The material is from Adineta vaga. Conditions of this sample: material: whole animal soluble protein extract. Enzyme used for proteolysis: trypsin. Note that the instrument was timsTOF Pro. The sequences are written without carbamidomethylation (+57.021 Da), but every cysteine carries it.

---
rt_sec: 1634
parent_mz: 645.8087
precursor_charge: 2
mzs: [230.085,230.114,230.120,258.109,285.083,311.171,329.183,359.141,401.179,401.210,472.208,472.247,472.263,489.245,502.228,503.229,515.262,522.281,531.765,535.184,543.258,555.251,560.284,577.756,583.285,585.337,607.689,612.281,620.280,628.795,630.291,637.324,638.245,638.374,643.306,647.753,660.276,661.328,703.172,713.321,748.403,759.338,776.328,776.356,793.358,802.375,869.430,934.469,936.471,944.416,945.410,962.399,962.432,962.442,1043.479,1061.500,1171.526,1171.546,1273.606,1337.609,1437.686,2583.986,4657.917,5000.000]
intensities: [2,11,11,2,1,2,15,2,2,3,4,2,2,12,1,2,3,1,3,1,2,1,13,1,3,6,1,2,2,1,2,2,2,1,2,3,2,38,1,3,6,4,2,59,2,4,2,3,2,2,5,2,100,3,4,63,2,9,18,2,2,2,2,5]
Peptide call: TQVWDTAGQER
Estimated probability: 99%
Modified residues: none | Elemental formula: C54H83N17O20 | Mass error: +2.2 ppm | Backbone bonds with an ion: 6 of 10 | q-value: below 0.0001 | Observed mass: 1289.603 Da | Order not shown by the fragments: T1-Q2, G8-R11
Peak identities:
y4	489.245
y5	560.284
y6	661.328
y7	776.356
y8	962.432
y9	1061.500
b2	230.114
b3	329.183
b4	515.262
b5	630.291
b7	802.375
y5-NH3	543.258
y8-H2O	944.416
y8-NH3	945.410
y10-H2O	1171.546
b3-H2O	311.171
b5-H2O	612.281
b6-H2O	713.321
internal QE	258.109
internal VWDT	502.228